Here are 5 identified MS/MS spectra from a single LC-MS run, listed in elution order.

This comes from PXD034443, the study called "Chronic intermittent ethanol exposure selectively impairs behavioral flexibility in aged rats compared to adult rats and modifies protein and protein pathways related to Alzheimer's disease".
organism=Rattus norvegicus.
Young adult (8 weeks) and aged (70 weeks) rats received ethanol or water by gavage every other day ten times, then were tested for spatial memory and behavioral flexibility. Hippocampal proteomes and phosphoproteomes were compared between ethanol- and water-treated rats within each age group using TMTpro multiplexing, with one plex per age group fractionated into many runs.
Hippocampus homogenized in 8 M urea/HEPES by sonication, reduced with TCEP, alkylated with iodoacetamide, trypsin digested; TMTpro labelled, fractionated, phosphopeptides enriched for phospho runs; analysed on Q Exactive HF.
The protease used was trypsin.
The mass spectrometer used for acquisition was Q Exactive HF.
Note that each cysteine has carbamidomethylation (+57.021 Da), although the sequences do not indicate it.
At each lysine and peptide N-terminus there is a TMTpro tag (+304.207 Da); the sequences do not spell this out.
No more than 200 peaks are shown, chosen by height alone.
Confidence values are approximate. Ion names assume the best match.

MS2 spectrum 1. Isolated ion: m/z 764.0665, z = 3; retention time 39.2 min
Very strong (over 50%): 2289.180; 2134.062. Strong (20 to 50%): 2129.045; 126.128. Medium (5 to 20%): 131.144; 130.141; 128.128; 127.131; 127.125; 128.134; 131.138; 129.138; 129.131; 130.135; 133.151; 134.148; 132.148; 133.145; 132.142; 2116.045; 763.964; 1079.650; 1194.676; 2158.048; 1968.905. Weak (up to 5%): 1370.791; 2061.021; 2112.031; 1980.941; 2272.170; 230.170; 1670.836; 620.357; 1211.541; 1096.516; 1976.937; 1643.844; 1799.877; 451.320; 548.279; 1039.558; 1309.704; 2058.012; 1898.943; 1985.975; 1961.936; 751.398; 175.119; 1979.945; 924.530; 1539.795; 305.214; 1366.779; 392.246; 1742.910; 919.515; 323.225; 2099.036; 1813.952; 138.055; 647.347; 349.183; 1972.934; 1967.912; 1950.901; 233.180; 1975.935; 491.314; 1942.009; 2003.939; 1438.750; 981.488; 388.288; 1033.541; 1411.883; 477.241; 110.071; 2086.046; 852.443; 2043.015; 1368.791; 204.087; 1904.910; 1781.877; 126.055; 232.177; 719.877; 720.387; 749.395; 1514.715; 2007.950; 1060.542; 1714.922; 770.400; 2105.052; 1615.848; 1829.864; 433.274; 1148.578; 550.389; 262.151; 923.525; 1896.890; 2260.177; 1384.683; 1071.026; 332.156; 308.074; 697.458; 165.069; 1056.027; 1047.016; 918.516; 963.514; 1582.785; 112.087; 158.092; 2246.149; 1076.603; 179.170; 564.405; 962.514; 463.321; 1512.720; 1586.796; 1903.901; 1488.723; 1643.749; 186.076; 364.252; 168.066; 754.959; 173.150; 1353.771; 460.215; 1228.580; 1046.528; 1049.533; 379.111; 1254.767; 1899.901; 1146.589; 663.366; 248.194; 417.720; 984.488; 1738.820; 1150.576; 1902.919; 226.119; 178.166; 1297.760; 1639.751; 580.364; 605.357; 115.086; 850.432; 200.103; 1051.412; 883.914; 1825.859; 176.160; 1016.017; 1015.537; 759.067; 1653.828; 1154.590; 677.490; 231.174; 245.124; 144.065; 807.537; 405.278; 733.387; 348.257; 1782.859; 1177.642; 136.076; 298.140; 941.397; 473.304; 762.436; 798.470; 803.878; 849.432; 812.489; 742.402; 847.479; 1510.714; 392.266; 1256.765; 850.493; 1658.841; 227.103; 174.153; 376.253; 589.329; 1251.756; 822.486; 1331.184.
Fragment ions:
112.087  imm R-NH3
126.128  reporter ion
127.125  reporter ion
127.131  reporter ion
128.128  reporter ion
128.134  reporter ion
129.131  reporter ion
129.138  reporter ion
130.135  reporter ion
130.141  reporter ion
131.138  reporter ion
131.144  reporter ion
132.142  reporter ion
132.148  reporter ion
133.145  reporter ion
133.151  reporter ion
134.148  reporter ion
158.092  y(1)-NH3
175.119  y(1)
245.124  y(2)-NH3
262.151  y(2)
305.214  intact tag
332.156  y(3)-NH3
349.183  y(3)
364.252  a(1)
392.246  b(1)
460.215  y(4)-NH3
463.321  a(2)
473.304  b(2)-H2O
477.241  y(4)
491.314  b(2)
548.279  y(5)
589.329  y(8)-NH3^2+
620.357  b(3)
647.347  y(6)
663.366  internal DDK
719.877  y(10)^2+
733.387  b(4)-H2O
751.398  b(4)
762.436  internal DDKV
770.400  y(11)^2+
852.443  b(5)
981.488  b(6)
1049.533  b(14)-H2O^2+
1079.650  y(7)
1096.516  b(7)
1177.642  y(8)-NH3
1194.676  y(8)
1211.541  b(8)
1309.704  y(9)
1438.750  y(10)
1539.795  y(11)
1615.848  a(9)
1643.844  b(9)
1670.836  y(12)
1714.922  a(10)
1742.910  b(10)
1781.877  y(13)-H2O
1799.877  y(13)
1813.952  b(11)
1898.943  y(14)
1942.009  b(12)
2099.036  b(14)-NH3
Putative peptide: SVEMTEDDKVAQSSR
P(correct): 99%
Modifications: only the fixed ones; Chemical formula: C82[13C]14H162N22[15N]4O35S; Neutral mass: 2289.178 Da

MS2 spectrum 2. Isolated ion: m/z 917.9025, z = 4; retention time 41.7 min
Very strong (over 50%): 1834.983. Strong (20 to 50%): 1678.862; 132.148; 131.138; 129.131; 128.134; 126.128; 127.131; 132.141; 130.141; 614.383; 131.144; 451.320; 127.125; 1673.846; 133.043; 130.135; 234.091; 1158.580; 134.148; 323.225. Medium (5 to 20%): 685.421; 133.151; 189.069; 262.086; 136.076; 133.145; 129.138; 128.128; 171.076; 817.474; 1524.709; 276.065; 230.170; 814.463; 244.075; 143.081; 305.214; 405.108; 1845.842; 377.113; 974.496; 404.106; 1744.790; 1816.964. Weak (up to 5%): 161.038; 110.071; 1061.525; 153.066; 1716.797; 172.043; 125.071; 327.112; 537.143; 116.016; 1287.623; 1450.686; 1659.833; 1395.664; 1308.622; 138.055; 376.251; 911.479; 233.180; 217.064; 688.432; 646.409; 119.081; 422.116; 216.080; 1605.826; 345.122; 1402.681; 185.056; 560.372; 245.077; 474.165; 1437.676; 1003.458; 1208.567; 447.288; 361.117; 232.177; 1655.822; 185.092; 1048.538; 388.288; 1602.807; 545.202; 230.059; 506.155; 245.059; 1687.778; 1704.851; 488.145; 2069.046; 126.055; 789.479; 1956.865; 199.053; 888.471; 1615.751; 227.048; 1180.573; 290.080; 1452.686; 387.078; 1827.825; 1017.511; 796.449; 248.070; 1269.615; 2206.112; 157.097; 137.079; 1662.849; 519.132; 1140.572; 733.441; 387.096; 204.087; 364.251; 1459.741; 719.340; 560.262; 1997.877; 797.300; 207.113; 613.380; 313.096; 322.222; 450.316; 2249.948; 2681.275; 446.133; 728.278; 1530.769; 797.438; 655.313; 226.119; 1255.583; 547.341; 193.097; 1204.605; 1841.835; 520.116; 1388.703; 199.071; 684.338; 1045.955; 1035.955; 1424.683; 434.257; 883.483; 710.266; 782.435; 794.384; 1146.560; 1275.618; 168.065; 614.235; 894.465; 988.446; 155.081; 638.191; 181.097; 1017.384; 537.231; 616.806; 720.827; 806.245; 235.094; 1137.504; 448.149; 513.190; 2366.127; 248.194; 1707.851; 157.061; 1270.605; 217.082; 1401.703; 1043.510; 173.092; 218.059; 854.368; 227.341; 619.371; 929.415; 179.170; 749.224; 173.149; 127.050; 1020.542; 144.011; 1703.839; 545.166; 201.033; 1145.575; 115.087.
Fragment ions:
110.071  imm H
126.128  reporter ion
127.125  reporter ion
127.131  reporter ion
128.128  reporter ion
128.134  reporter ion
129.131  reporter ion
129.138  reporter ion
130.135  reporter ion
130.141  reporter ion
131.138  reporter ion
131.144  reporter ion
132.141  reporter ion
132.148  reporter ion
133.043  imm C(cam)
133.145  reporter ion
133.151  reporter ion
134.148  reporter ion
136.076  imm Y
137.079  imm Y isotope
305.214  intact tag
327.112  internal PSC-H2O
345.122  internal PSC
361.117  internal CEA
377.113  internal TCD
387.096  internal CDE-H2O
405.108  internal CDE
448.149  internal SCEA
451.320  y(1)
474.165  internal EPSC
506.155  internal TCDE
513.190  internal TCHN
545.202  internal PSCEA
614.383  y(2)
685.421  y(3)
796.449  y(4)-H2O
797.438  y(4)-NH3
814.463  y(4)
974.496  y(5)
1043.510  y(6)-H2O
1061.525  y(6)
1137.504  y(17)-NH3^2+
1140.572  y(7)-H2O
1158.580  y(7)
1269.615  y(8)-H2O
1287.623  y(8)
1450.686  y(9)
Putative peptide: CTCDETGYSGATCHNSIYEPSCEAYK
P(correct): 90%
Modifications: only the fixed ones; Chemical formula: C140[13C]14H232N36[15N]4O55S4; Neutral mass: 3667.581 Da

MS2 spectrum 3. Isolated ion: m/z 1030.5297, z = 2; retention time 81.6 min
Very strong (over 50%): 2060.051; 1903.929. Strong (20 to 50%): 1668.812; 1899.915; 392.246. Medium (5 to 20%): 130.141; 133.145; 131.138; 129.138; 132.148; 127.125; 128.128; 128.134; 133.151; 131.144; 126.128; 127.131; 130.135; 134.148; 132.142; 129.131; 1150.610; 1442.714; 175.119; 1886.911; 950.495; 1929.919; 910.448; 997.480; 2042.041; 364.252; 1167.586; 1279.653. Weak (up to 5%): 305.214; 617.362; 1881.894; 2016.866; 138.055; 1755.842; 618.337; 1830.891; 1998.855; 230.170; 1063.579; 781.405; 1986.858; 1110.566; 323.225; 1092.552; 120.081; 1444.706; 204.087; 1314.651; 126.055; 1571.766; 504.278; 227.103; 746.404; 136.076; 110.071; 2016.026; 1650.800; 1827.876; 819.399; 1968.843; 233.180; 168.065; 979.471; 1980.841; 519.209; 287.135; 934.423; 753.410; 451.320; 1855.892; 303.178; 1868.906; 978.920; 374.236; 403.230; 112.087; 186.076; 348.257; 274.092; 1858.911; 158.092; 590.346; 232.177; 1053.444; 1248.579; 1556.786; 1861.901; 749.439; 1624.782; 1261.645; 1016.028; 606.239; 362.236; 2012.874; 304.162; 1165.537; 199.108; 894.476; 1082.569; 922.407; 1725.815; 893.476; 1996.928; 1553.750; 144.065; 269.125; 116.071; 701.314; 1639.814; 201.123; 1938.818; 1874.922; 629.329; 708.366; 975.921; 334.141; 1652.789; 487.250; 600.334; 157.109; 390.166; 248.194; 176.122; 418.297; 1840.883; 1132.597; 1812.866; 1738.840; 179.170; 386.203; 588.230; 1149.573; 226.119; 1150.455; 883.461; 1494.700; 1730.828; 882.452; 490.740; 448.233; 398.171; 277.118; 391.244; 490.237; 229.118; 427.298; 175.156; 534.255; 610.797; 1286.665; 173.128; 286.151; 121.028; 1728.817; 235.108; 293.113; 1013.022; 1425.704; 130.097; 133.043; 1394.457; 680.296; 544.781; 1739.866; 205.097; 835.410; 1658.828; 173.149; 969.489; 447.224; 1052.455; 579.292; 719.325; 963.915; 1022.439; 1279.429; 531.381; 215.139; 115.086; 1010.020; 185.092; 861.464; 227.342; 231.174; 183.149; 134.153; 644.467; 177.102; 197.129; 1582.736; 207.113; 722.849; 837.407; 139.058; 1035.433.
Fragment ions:
112.087  imm R-NH3
120.081  imm F
126.128  reporter ion
127.125  reporter ion
127.131  reporter ion
128.128  reporter ion
128.134  reporter ion
129.131  reporter ion
129.138  reporter ion
130.135  reporter ion
130.141  reporter ion
131.138  reporter ion
131.144  reporter ion
132.142  reporter ion
132.148  reporter ion
133.145  reporter ion
133.151  reporter ion
134.148  reporter ion
134.153  reporter ion
136.076  imm Y
157.109  y(1)-H2O
158.092  y(1)-NH3
175.119  y(1)
176.122  y(1) isotope
286.151  y(2)-H2O
287.135  y(2)-NH3
304.162  y(2)
305.214  intact tag
334.141  internal GFE
364.252  a(1)
386.203  y(3)-NH3
390.166  internal PEY
392.246  b(1)
403.230  y(3)
447.224  internal LGFE
487.250  y(4)-NH3
504.278  y(4)
519.209  internal PEYE
590.346  a(3)
600.334  b(3)-H2O
606.239  internal PEYES
617.362  y(5)
618.337  b(3)
719.325  internal PEYESL
746.404  y(6)
753.410  a(4)
781.405  b(4)
882.452  a(5)
883.461  a(5) isotope
893.476  y(7)
894.476  y(7) isotope
910.448  b(5)
950.495  y(8)
969.489  a(6)
979.471  b(6)-H2O
997.480  b(6)
1063.579  y(9)
1082.569  a(7)
1092.552  b(7)-H2O
1110.566  b(7)
1132.597  y(10)-H2O
1149.573  b(8)-H2O
1150.610  y(10)
1167.586  b(8)
1261.645  y(11)-H2O
1279.653  y(11)
1286.665  a(9)
1314.651  b(9)
1442.714  y(12)
1553.750  y(13)-H2O
1556.786  b(11)
1571.766  y(13)
1639.814  b(12)-H2O
1650.800  y(14)-H2O
1668.812  y(14)
2060.051  prec
Putative peptide: SPEYESLGFELTVER
P(correct): 99%
Modifications: only the fixed ones; Chemical formula: C86[13C]7H143N19[15N]2O31; Neutral mass: 2059.045 Da

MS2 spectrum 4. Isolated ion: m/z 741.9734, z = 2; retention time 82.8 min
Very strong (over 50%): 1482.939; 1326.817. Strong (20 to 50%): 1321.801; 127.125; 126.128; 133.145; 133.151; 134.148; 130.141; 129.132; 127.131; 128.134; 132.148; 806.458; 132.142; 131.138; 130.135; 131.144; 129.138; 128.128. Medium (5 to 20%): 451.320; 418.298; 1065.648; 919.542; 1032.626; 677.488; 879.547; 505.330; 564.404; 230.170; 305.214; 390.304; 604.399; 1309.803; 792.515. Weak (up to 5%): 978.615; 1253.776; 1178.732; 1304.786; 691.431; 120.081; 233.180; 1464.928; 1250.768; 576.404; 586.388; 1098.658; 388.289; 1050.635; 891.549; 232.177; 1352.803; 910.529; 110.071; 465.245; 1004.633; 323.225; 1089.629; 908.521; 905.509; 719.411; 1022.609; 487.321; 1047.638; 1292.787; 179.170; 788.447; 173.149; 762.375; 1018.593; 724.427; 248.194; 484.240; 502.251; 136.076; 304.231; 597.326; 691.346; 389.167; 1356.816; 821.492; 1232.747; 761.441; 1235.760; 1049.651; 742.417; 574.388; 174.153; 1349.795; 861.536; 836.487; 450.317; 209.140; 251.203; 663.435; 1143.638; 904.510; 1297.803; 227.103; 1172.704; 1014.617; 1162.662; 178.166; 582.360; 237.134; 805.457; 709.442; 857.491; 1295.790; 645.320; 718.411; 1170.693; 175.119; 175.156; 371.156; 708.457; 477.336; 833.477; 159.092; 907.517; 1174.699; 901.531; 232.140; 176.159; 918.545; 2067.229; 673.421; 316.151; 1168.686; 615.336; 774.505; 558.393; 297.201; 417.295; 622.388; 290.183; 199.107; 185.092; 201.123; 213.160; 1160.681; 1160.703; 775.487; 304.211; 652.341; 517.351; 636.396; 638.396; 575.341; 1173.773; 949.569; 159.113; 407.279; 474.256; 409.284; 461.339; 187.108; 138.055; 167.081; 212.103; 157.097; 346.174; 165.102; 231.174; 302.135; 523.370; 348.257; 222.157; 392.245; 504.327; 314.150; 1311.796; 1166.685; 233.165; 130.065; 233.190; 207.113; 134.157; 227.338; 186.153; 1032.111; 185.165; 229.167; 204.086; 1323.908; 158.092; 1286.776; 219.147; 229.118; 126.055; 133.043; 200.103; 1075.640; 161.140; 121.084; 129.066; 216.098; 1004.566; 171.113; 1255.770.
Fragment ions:
126.128  reporter ion
127.125  reporter ion
127.131  reporter ion
128.128  reporter ion
128.134  reporter ion
129.132  reporter ion
129.138  reporter ion
130.135  reporter ion
130.141  reporter ion
131.138  reporter ion
131.144  reporter ion
132.142  reporter ion
132.148  reporter ion
133.145  reporter ion
133.151  reporter ion
134.148  reporter ion
134.157  reporter ion
159.113  internal SV-CO
187.108  internal SV
201.123  internal DL-CO
229.118  internal DL
302.135  internal VSD
305.214  intact tag
316.151  internal SDL
389.167  internal SVSD
390.304  a(1)
418.298  b(1)
451.320  y(1)
477.336  a(2)
487.321  b(2)-H2O
505.330  b(2)
564.404  y(2)
576.404  a(3)
586.388  b(3)-H2O
604.399  b(3)
663.435  a(4)
673.421  b(4)-H2O
677.488  y(3)
691.431  b(4)
774.505  y(4)-H2O
775.487  y(4)-NH3
788.447  b(5)-H2O
792.515  y(4)
806.458  b(5)
861.536  y(5)-H2O
879.547  y(5)
891.549  a(6)
901.531  b(6)-H2O
919.542  b(6)
978.615  y(6)
1004.633  a(7)
1014.617  b(7)-H2O
1032.626  b(7)
1047.638  y(7)-H2O
1065.648  y(7)
1482.939  prec
Putative peptide: ISVSDLLK
P(correct): 99%
Modifications: only the fixed ones; Chemical formula: C55[13C]14H121N11[15N]4O19; Neutral mass: 1481.932 Da

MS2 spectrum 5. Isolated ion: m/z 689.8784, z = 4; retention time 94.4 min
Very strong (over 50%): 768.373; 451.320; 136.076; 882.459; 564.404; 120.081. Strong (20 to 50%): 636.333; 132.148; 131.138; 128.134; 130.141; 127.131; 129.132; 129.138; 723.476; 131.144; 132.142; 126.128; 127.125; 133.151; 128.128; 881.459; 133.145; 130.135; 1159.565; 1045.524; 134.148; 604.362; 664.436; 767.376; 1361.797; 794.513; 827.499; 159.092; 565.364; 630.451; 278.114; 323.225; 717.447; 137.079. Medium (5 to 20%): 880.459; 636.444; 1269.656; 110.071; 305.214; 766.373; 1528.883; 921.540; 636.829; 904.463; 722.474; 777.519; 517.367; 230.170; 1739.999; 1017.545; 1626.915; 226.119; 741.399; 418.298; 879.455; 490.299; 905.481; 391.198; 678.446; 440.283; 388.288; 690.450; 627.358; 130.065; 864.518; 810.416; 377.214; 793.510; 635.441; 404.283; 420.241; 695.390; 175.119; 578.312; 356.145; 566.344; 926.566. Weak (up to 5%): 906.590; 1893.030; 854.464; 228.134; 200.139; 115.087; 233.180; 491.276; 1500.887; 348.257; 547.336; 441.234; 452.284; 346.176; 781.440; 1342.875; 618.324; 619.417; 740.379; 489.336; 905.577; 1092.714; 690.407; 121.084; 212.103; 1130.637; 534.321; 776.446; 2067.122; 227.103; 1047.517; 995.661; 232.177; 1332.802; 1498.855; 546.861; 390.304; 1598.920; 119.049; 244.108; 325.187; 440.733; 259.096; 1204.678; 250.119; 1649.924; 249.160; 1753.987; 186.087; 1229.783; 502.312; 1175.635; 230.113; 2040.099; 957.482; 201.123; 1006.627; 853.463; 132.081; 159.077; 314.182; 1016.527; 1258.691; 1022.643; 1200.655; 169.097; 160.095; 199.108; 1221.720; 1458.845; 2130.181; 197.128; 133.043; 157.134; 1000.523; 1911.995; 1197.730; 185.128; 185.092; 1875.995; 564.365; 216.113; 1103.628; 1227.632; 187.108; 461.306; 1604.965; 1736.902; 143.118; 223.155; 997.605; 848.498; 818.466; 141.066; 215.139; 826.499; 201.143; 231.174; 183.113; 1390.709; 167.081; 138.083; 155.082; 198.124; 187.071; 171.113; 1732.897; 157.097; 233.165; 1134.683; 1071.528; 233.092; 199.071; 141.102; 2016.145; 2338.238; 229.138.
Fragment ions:
120.081  imm F
121.084  imm F isotope
126.128  reporter ion
127.125  reporter ion
127.131  reporter ion
128.128  reporter ion
128.134  reporter ion
129.132  reporter ion
129.138  reporter ion
130.135  reporter ion
130.141  reporter ion
131.138  reporter ion
131.144  reporter ion
132.142  reporter ion
132.148  reporter ion
133.145  reporter ion
133.151  reporter ion
134.148  reporter ion
159.092  imm W
160.095  imm W isotope
305.214  intact tag
404.283  b(1)
451.320  y(1)
517.367  b(2)
565.364  y(2)
630.451  b(3)
678.446  y(3)
777.519  b(4)
864.518  y(4)
905.577  b(5)
921.540  y(5)
1006.627  b(6)
1134.683  b(7)
1204.678  b(8)-NH3
1221.720  b(8)
Putative peptide: VLLFQTQSPEEMQGWINK
P(correct): 99%
Modifications: only the fixed ones; Chemical formula: C113[13C]14H200N26[15N]4O35S; Neutral mass: 2755.484 Da